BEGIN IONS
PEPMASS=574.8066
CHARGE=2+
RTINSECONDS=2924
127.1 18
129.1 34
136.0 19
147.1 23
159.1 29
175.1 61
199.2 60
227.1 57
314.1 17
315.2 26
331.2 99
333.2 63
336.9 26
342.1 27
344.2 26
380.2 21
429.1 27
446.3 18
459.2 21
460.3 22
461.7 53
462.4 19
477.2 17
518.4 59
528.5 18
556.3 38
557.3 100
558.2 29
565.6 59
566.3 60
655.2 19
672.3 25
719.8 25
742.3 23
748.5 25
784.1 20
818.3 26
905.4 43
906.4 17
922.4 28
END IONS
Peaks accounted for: 136.0 (imm Y) | 175.1 (y1) | 199.2 (a2) | 227.1 (b2) | 314.1 (y2-NH3) | 331.2 (y2) | 336.9 (y5 2+) | 380.2 (y6 2+) | 429.1 (y3-NH3) | 446.3 (y3) | 459.2 (b4-H2O) | 461.7 (y7 2+) | 477.2 (b4) | 518.4 (y8 2+) | 556.3 (b5-H2O) | 565.6 (precursor-H2O 2+) | 672.3 (y5) | 742.3 (y6-NH3) | 818.3 (b7) | 905.4 (y7-NH3) | 906.4 (y7-NH3 13C) | 922.4 (y7)
Rank 1: ILYSPEDRR
Confidence in the match: confident, 99%
Alternatives: none close
Mods: none | Formula: C50H81N15O16 | Bond coverage: 7 of 8 | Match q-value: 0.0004 | Protein match: SPOC domain-containing protein 1 (Spocd1, B1ASB6) | Order taken from the database: P5-E6

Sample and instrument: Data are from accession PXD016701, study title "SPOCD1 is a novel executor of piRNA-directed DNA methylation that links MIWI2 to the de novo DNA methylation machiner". This sample is of Mus musculus origin. Sample details: material: foetal testis; time: embryonic day 16.5; genotype: Spocd1 HA-tagged (Spocd1HA/+); treatment: benzonase; extract: anti-HA immunoprecipitation. The digest was prepared with trypsin. Setup: Orbitrap Fusion Lumos, HCD. Fragment masses are of low resolution, good to about 0.5 m/z.